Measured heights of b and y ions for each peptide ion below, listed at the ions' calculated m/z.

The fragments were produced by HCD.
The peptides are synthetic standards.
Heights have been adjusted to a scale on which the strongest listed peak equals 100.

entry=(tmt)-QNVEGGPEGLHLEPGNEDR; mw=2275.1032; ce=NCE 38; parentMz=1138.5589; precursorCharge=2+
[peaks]
(175.12, 45) <y1>
(290.15, 16) <y2>
(358.23, 40) <b1>
(419.19, 5) <y3>
(472.27, 49) <b2>
(571.34, 23) <b3>
(590.25, 6) <y5>
(674.35, 9) <b11++>
(687.31, 100) <y6>
(700.38, 35) <b4>
(757.40, 16) <b5>
(795.41, 4) <b13++>
(814.43, 21) <b6>
(929.43, 13) <y8>
(1040.52, 9) <b8>
(1066.49, 12) <y9>
(1097.54, 16) <b9>
(1210.63, 9) <b10>
(1236.60, 10) <y11>
(1462.69, 5) <y13>
(1576.73, 6) <y15>
(1589.81, 3) <b13>

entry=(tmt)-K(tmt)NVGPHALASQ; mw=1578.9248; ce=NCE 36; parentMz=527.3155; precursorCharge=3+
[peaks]
(147.08, 41) <y1>
(234.11, 26) <y2>
(305.15, 3) <y3>
(351.24, 4) <b2++>
(400.77, 5) <b3++>
(429.28, 58) <b4++>
(477.81, 19) <b5++>
(546.34, 100) <b6++>
(581.86, 68) <b7++>
(638.40, 27) <b8++>
(673.92, 19) <b9++>
(857.56, 4) <b4>

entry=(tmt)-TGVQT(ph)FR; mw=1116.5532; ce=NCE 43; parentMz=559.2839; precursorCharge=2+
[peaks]
(175.12, 100) <y1>
(322.19, 57) <y2>
(331.22, 24) <b1>
(388.24, 48) <b2>
(487.31, 94) <b3>
(615.37, 34) <b4>

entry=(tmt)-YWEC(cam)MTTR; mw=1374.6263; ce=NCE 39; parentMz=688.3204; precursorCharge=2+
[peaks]
(175.12, 100) <y1>
(276.17, 19) <y2>
(377.21, 9) <y3>
(393.23, 88) <b1>
(508.25, 15) <y4>
(579.31, 39) <b2>
(668.29, 54) <y5>
(708.36, 77) <b3>
(797.33, 22) <y6>
(868.39, 66) <b4>
(983.41, 51) <y7>
(999.43, 27) <b5>
(1100.47, 12) <b6>

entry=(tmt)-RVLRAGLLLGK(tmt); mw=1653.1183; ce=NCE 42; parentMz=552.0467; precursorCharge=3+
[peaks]
(193.64, 2) <b1++>
(376.28, 31) <y1>
(377.77, 9) <b4++>
(386.27, 12) <b1>
(413.28, 2) <b5++>
(415.29, 2) <y6++>
(433.30, 100) <y2>
(441.80, 5) <b6++>
(485.34, 4) <b2>
(498.34, 5) <b7++>
(528.86, 2) <y8++>
(554.88, 6) <b8++>
(585.40, 6) <y9++>
(598.42, 5) <b3>
(611.42, 3) <b9++>
(634.93, 19) <y10++>
(639.93, 6) <b10++>
(659.47, 25) <y4>
(772.55, 3) <y5>
(829.57, 7) <y6>
(900.61, 9) <y7>

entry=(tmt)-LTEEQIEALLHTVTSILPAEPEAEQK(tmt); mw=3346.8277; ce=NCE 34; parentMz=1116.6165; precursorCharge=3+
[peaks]
(343.25, 5) <b1>
(376.28, 8) <y1>
(444.30, 2) <b2>
(465.76, 3) <y6++>
(504.33, 11) <y2>
(573.34, 4) <b3>
(614.32, 3) <y9++>
(633.38, 7) <y3>
(670.87, 2) <y10++>
(702.39, 4) <b4>
(704.41, 11) <y4>
(753.92, 28) <b11++>
(804.45, 46) <b12++>
(830.45, 14) <b5>
(833.46, 2) <y5>
(853.98, 19) <b13++>
(904.50, 19) <b14++>
(930.51, 68) <y6>
(943.53, 7) <b6>
(948.02, 17) <b15++>
(990.04, 5) <y16++>
(1004.56, 10) <b16++>
(1059.55, 7) <y7>
(1061.10, 26) <b17++>
(1072.57, 11) <b7>
(1130.59, 5) <y8>
(1143.61, 16) <b8>
(1145.15, 2) <b19++>
(1209.67, 6) <b20++>
(1227.64, 100) <y9>
(1256.69, 26) <b9>
(1340.73, 24) <y10>
(1369.78, 24) <b10>
(1453.81, 9) <y11>
(1506.84, 2) <b11>
(1540.84, 7) <y12>
(1641.89, 7) <y13>

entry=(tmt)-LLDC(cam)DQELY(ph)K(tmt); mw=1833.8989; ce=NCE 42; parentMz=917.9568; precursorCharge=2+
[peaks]
(343.25, 100) <b1>
(376.28, 63) <y1>
(456.34, 32) <b2>
(571.37, 74) <b3>
(619.31, 20) <y2>
(731.40, 6) <b4>
(732.39, 18) <y3>
(846.42, 45) <b5>
(974.48, 13) <b6>
(1103.52, 18) <b7>
(1104.52, 10) <y6>
(1216.61, 6) <b8>
(1264.55, 3) <y7>

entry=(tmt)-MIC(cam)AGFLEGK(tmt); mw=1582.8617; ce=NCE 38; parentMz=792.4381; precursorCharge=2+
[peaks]
(361.21, 100) <b1>
(376.28, 23) <y1>
(433.30, 71) <y2>
(474.29, 44) <b2>
(562.34, 28) <y3>
(634.33, 30) <b3>
(675.42, 21) <y4>
(705.36, 13) <b4>
(762.38, 22) <b5>
(822.49, 8) <y5>
(879.51, 21) <y6>
(909.45, 20) <b6>
(950.55, 13) <y7>
(1022.54, 9) <b7>
(1110.58, 15) <y8>
(1151.58, 9) <b8>
(1208.60, 2) <b9>
(1223.67, 9) <y9>

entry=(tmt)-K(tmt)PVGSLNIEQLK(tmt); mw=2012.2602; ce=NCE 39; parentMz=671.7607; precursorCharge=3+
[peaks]
(294.22, 15) <b1++>
(342.74, 3) <b2++>
(376.28, 53) <y1>
(392.28, 10) <b3++>
(420.79, 11) <b4++>
(464.31, 46) <b5++>
(489.36, 32) <y2>
(520.85, 30) <b6++>
(577.87, 100) <b7++>
(587.43, 26) <b1>
(617.42, 24) <y3>
(634.41, 14) <b8++>
(698.93, 15) <b9++>
(746.46, 28) <y4>
(762.96, 6) <b10++>
(783.55, 2) <b3>
(840.57, 2) <b4>
(859.55, 7) <y5>
(927.60, 5) <b5>
(973.59, 6) <y6>
(1040.69, 2) <b6>
(1154.73, 5) <b7>
(1230.73, 1) <y9>
(1426.85, 3) <y11>

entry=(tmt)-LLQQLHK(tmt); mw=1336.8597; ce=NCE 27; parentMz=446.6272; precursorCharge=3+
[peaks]
(257.17, 100) <y2++>
(313.71, 22) <y3++>
(343.25, 9) <b1>
(376.28, 65) <y1>
(377.74, 4) <y4++>
(441.77, 1) <y5++>
(456.34, 25) <b2>
(481.80, 15) <b6++>
(498.31, 3) <y6++>
(513.33, 90) <y2>
(584.40, 28) <b3>
(626.42, 11) <y3>
(712.46, 33) <b4>
(754.48, 2) <y4>
(825.54, 16) <b5>

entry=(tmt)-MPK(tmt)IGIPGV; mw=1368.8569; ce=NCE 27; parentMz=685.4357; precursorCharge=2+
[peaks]
(272.16, 28) <y3>
(361.21, 17) <b1>
(464.81, 5) <b4++>
(493.32, 7) <b5++>
(505.33, 2) <y8++>
(549.86, 100) <b6++>
(598.39, 2) <b7++>
(626.90, 5) <b8++>
(985.63, 1) <b5>
(1009.66, 7) <y8>
(1098.71, 8) <b6>

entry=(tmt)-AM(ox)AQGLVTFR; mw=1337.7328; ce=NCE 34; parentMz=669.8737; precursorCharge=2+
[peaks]
(175.12, 100) <y1>
(301.21, 62) <b1>
(322.19, 21) <y2>
(423.24, 10) <y3>
(448.24, 8) <b2>
(519.28, 6) <b3>
(522.30, 9) <y4>
(635.39, 5) <y5>
(647.34, 10) <b4>
(692.41, 27) <y6>
(704.36, 36) <b5>
(817.44, 33) <b6>
(820.47, 27) <y7>
(891.50, 74) <y8>
(916.51, 11) <b7>
(1017.56, 29) <b8>
(1038.54, 4) <y9>